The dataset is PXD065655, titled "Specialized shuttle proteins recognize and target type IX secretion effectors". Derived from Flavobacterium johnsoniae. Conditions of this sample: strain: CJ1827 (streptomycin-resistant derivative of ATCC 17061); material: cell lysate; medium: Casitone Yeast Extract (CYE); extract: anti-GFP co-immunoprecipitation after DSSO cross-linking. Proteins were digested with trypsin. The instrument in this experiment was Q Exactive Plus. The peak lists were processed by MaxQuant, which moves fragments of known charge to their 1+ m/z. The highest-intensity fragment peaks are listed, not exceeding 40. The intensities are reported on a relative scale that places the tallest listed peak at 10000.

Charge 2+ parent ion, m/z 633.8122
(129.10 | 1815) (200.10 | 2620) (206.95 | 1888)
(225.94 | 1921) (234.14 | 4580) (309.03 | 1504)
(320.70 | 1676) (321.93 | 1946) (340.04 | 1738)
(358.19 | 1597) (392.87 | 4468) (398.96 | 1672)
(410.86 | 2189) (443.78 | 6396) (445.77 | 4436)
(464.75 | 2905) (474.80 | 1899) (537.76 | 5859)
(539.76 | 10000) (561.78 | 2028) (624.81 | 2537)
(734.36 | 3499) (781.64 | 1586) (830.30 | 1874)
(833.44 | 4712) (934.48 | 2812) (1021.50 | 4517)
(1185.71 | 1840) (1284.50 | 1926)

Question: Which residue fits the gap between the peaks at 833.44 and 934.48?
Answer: Peak-to-peak difference 101.04; matches threonine (T), residue mass 101.05.

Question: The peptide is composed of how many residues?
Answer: 12 residues.

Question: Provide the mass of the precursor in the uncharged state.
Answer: The calculation (m/z − 1.00728) × 2 returns 1265.610 Da.

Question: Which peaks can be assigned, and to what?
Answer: 129.10 is y1-H2O, 234.14 is y2, 561.78 is y10++, 624.81 is parent-H2O++, 734.36 is y6, 833.44 is y7, 934.48 is y8, 1021.50 is y9

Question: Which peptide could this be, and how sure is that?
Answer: SGTSTVNEKESK
Est. probability: 99%

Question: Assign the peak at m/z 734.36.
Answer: That peak, m/z 734.36, is y6: the last 6 residues (NEKESK), charge 1+.